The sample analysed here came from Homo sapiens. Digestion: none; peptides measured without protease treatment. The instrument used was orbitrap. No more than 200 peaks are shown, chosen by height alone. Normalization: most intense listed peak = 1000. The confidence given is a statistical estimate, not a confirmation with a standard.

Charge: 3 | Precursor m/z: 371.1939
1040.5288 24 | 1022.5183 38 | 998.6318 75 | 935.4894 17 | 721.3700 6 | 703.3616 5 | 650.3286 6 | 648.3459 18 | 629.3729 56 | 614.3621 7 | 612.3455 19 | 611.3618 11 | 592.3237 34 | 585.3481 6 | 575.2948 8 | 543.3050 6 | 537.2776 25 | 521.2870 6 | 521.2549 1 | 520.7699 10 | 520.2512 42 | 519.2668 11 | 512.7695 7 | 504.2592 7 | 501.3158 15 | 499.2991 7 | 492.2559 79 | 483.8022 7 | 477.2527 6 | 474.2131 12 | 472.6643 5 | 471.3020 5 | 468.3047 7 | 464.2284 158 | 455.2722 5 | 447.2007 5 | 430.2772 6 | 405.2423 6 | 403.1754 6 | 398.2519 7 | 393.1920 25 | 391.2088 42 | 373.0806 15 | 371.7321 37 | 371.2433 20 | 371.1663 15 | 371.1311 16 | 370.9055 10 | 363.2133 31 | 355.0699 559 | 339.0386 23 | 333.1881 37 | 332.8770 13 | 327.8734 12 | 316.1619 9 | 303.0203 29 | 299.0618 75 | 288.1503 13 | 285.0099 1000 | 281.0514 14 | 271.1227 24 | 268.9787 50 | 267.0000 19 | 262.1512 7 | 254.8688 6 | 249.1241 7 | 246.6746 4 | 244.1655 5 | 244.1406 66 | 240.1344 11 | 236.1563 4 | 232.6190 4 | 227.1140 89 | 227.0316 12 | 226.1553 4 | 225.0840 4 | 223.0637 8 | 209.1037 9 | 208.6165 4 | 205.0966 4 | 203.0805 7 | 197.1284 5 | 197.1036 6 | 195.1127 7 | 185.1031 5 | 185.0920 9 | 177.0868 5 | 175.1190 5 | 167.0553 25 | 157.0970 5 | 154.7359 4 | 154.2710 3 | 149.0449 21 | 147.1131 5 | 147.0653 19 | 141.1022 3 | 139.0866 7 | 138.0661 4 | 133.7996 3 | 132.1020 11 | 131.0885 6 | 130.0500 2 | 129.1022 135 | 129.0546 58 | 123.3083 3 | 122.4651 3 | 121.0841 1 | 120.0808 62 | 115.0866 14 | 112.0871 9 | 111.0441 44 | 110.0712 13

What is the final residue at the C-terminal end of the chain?
Residue: alanine (A).

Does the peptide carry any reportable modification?
No modifications to list.

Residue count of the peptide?
9 amino acid residues.

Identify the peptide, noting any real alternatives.
SRFEKMRSA
Probability: 99%

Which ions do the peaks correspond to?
[(112.0871, "imm R-NH3"), (120.0808, "imm F"), (121.0841, "imm F M+1"), (177.0868, "y2"), (227.1140, "b2-NH3"), (232.6190, "y4^2"), (244.1406, "b2"), (288.1503, "y5-NH3^2"), (316.1619, "y3-NH3"), (333.1881, "y3"), (363.2133, "a3"), (391.2088, "b3"), (447.2007, "y4-NH3"), (464.2284, "y4"), (492.2559, "a4"), (504.2592, "y8-NH3^2"), (512.7695, "y8^2"), (520.2512, "b4"), (521.2549, "b4 M+1"), (575.2948, "y5-NH3"), (592.3237, "y5"), (648.3459, "b5"), (703.3616, "y6-H2O"), (721.3700, "y6"), (935.4894, "b7"), (1022.5183, "b8")]

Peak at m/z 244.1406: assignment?
The annotation at m/z 244.1406 is b2, which stands for the first 2 residues (SR), charge 1+.

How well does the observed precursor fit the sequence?
The computed m/z is 371.1941; the error is therefore -0.5 ppm.

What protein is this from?
Protein lin-7 homolog C (LIN7C, Q9NUP9), residues 183 to 191.